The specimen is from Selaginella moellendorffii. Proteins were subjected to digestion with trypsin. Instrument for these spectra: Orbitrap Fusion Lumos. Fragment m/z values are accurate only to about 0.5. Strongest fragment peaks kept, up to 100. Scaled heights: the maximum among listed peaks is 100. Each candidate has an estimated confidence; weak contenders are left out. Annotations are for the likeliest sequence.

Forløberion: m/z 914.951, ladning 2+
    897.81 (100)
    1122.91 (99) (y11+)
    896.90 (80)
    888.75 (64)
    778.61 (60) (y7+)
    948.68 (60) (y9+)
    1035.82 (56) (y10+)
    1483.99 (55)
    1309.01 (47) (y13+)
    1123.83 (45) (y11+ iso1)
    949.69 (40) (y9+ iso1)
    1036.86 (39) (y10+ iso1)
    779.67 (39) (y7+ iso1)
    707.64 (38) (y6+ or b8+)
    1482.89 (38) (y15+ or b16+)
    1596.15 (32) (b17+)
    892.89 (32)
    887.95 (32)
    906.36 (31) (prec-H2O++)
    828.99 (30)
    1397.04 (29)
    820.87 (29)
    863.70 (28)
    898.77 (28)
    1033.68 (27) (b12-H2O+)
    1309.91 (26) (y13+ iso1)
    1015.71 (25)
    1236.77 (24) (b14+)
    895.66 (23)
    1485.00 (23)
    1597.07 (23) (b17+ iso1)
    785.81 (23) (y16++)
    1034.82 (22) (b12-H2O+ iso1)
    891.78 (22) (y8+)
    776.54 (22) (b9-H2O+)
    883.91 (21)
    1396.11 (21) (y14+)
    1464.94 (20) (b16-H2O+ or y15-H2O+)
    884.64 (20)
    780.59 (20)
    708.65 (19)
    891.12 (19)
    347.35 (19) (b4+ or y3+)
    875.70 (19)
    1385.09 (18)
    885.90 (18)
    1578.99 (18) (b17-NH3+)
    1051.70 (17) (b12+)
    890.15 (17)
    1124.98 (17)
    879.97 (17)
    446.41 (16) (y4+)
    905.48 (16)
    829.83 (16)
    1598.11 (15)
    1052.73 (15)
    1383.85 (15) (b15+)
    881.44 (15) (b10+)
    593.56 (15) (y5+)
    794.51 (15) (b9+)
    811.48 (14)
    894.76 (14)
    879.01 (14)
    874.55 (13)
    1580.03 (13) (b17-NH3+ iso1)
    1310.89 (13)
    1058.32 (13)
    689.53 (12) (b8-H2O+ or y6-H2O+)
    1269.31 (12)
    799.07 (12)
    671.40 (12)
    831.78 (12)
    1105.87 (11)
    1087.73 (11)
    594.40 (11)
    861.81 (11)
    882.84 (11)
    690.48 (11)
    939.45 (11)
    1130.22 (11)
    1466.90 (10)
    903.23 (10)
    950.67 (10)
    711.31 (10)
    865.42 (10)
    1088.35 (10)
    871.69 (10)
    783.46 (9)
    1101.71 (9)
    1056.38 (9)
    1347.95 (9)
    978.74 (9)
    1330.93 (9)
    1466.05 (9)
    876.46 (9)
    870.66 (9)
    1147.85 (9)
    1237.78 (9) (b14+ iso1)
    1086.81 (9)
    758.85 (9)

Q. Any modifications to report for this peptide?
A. No, none to report.

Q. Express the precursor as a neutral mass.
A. A neutral mass of 1827.887 Da follows from (m/z − 1.00728) × 2.

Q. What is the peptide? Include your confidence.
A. ATSSSSGESSGLANFVISK 99%

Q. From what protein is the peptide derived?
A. NADH:ubiquinone oxidoreductase-like 20kDa subunit domain-containing protein (SELMODRAFT_156186, D8QPW6), residues 35 to 53.

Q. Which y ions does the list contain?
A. y4, y5, y7, y8, y9, y10, y11, y13, y14 and y16.